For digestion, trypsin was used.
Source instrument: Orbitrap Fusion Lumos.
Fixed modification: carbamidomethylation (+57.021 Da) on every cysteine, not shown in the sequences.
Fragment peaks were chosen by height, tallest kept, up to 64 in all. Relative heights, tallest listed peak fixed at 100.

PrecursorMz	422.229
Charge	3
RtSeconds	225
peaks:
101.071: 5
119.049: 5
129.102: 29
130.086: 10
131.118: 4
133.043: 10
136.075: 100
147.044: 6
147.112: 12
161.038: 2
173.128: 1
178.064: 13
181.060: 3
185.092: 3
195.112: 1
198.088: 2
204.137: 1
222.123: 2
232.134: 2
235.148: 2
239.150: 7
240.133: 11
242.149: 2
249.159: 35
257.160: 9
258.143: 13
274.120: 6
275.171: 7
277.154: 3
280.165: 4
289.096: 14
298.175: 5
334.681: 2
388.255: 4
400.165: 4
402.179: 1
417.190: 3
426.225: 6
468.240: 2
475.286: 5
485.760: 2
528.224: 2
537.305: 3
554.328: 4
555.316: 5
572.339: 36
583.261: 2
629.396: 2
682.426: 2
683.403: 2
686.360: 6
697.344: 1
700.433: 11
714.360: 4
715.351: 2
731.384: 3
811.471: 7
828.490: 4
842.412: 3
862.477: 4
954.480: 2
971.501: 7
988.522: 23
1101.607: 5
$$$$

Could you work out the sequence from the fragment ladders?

Converting the precursor at m/z 422.229 (3+) to neutral mass gives 1263.665 Da.

From a start of water plus a proton (19.018), the y ions read from the C-terminal end:
y1 147.112: +128.094 = K
y2 275.171: +128.059 = Q
y3 388.255: +113.084 = L/I
y4 475.286: +87.031 = S
y5 572.339: +97.053 = P
y6 700.433: +128.094 = K
y7 828.490: +128.057 = Q
y8 988.522: +160.032 = C(+57.02)
y9 1101.607: +113.085 = L/I
What is left from the last y ion to MH+: 163.07 = Y

YICQKPSIQK matches; calculated mass 1263.665 Da. Caveat: nothing in these steps tells L from I.

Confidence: secure, 99%
Peak assignments:
101.071 → immonium Q
129.102 → y(1)-18
130.086 → y(1)-17
133.043 → immonium C(cam)
136.075 → immonium Y
147.112 → y(1)
185.092 → int. PS
242.149 → int. IQ
249.159 → a(2)
257.160 → y(2)-18
258.143 → y(2)-17
274.120 → int. IC
275.171 → y(2)
277.154 → b(2)
280.165 → int. PSI-18
289.096 → int. CQ
298.175 → int. PSI
388.255 → y(3)
402.179 → int. ICQ
417.190 → int. CQK
475.286 → y(4)
485.760 → y(8)-18^2+
554.328 → y(5)-18
555.316 → y(5)-17
572.339 → y(5)
682.426 → y(6)-18
683.403 → y(6)-17
700.433 → y(6)
811.471 → y(7)-17
828.490 → y(7)
971.501 → y(8)-17
988.522 → y(8)
1101.607 → y(9)